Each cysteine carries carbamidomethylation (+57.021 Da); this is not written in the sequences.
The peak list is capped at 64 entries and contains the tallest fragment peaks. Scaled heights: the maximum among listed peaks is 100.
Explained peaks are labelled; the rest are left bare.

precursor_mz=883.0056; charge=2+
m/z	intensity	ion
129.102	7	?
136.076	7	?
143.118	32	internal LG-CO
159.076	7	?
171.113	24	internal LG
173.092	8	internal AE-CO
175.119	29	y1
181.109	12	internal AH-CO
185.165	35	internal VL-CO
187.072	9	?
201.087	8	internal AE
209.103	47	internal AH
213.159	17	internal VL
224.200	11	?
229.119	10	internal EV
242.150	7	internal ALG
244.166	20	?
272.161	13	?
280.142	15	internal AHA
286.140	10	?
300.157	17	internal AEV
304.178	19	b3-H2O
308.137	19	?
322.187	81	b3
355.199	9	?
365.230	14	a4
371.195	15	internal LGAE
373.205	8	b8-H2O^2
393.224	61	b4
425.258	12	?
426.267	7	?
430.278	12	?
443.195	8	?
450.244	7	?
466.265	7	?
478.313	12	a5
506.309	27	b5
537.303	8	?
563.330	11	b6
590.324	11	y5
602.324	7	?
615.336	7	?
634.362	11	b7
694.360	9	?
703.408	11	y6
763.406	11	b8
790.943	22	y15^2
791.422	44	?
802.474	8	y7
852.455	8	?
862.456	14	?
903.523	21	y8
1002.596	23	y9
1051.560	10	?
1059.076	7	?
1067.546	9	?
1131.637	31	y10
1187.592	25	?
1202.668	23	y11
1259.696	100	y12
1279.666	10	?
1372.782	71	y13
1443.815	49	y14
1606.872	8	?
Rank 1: IAHALGAEVTVLSQSLR
Est. probability: 99%
Lower-ranked matches: none close
PTMs: none
Explained intensity: 73%
Stretches of unproven order: I1-A2, S13-L16

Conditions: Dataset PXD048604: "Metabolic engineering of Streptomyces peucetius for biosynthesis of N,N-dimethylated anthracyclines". Sample source (organism): Streptomyces peucetius subsp. caesius. Proteolysis: trypsin. Spectra from Q Exactive HF, fragmentation method HCD.